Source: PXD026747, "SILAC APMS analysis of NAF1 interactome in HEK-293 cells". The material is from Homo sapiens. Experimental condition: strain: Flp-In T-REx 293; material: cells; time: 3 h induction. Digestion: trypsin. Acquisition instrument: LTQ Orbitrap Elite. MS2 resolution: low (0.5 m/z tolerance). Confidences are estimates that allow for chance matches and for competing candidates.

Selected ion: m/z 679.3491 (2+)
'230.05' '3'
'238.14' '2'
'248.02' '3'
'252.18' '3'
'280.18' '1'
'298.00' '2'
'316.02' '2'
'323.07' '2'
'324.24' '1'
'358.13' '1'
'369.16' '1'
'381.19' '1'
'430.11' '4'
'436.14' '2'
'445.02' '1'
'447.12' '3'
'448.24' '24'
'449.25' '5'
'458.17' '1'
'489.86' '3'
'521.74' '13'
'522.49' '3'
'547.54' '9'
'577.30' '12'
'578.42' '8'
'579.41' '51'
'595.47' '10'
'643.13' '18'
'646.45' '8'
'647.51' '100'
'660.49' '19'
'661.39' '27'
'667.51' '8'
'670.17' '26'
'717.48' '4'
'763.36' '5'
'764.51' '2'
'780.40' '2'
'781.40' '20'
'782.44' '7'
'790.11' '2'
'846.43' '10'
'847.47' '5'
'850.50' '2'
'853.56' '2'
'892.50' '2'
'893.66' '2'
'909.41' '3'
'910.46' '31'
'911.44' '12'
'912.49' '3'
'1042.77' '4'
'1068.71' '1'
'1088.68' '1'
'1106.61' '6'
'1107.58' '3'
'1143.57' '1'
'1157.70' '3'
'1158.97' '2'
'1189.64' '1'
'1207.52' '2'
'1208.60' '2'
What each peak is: 252.18 y2 +TK(+4), 595.47 y5 +M(ox)PV, 781.40 y6 +W, 910.46 y7 +E, 521.74 y8(2+) +K(+4), 1157.70 y9 +D, 579.41 y9(2+), 577.30 b5, 763.36 b6 +W, 1106.61 b9 +M(ox)PV, 448.24 b4 or y4, 670.17 prec-H2O(2+), 764.51 b6 isotope, 782.44 y6 isotope, 911.44 y7 isotope, 1107.58 b9 isotope
Peptide matches:
1) AEDK(+4)EWM(ox)PVTK(+4) - 99%
Mods: a SILAC label on K4, oxidation on M7 and a SILAC label on K11
Theoretical neutral mass: 1356.6835 Da
Share of listed intensity explained: 44%
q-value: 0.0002
From protein: Small ribosomal subunit protein uS5 (RPS2, P15880)
Location: 55-65
Neutral mass: 1356.684 Da